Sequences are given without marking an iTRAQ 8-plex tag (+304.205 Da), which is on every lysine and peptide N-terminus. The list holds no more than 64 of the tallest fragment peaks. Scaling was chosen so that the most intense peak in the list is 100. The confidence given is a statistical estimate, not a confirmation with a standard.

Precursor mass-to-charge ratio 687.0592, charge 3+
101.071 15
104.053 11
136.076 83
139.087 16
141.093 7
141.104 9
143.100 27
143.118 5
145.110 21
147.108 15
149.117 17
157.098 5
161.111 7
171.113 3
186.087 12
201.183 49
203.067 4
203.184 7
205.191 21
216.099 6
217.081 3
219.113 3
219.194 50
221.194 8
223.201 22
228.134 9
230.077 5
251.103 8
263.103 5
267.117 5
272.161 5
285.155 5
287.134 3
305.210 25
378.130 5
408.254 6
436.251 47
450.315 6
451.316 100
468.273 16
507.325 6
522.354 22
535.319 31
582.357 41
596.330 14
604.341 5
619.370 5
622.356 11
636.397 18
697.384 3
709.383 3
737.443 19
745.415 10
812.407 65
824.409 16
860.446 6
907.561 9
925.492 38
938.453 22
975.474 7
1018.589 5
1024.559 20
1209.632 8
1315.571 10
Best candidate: YQTDIVQGLTNAK
Confidence: confident
Could also be: nothing close
PTMs: only the fixed ones; Elemental formula: C77[13C]14H151N23[15N]2O28; Precursor mass error: -0.6 ppm; Cleavages seen: 11 of 12; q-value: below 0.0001; Protein: Sodium/potassium-transporting ATPase subunit alpha (A0A3Q1G984); Position in protein: 42-54; Measured neutral mass: 2058.156 Da; Order not shown by the fragments: Q7-G8
Labelled peaks: y1 = 451.316 | y2 = 522.354 | y3 = 636.397 | y4 = 737.443 | b1 = 468.273 | b2 = 596.330 | b3 = 697.384 | b4 = 812.407 | b5 = 925.492 | b6 = 1024.559 | b8 = 1209.632 | y3-NH3 = 619.370 | y7-NH3 = 1018.589 | internal-GLT = 272.161 | internal-VQG = 285.155 | internal-TNA = 287.134 | immonium Q = 101.071 | immonium Y = 136.076 | whole tag = 305.210

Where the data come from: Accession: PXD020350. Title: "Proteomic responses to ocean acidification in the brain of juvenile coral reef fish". Sample species: Acanthochromis polyacanthus. Recorded for this sample: material: whole brain; time: juvenile, 5 weeks old; extract: protein, tryptic peptides, SCX fractionated; mixed channels: control and elevated CO2 (short-term, long-term, inter-generational) for sensitive and tolerant parental phenotypes. Digestion: trypsin. MS instrument: Q Exactive HF.